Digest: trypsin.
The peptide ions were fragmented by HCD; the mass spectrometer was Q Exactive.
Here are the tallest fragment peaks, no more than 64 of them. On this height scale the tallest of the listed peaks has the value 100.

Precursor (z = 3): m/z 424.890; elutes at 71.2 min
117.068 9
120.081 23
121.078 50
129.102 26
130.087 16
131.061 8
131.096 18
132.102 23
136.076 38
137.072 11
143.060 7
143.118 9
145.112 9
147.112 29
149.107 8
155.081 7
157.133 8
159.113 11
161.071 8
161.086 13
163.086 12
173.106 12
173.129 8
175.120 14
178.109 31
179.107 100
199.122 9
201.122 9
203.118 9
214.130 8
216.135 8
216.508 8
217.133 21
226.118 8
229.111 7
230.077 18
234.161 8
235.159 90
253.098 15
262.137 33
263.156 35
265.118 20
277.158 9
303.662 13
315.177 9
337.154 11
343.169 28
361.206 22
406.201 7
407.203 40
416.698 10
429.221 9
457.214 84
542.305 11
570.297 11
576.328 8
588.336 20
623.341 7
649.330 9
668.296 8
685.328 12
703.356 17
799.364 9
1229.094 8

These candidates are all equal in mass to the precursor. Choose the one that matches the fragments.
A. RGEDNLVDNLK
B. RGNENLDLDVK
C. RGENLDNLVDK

Answer: C
Ion types: b and y; matched: 5 for A, 6 for B and 12 for C.

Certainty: 0.99
Ions assigned: 147.112 [y1+ +K] | 262.137 [y2+ +D] | 361.206 [y3+ +V] | 588.336 [y5+ +NL] | 703.356 [y6+ +D] | 214.130 [b2+ +RG] | 343.169 [b3+ +E] | 457.214 [b4+ +N] | 229.111 [b4++] | 570.297 [b5+ +L] | 685.328 [b6+ +D] | 799.364 [b7+ +N] | 129.102 [y1-H2O+] | 130.087 [y1-NH3+] | 163.086 [b3-H2O++] | 668.296 [b6-NH3+] | 315.177 [a3+] | 429.221 [a4+] | 542.305 [a5+]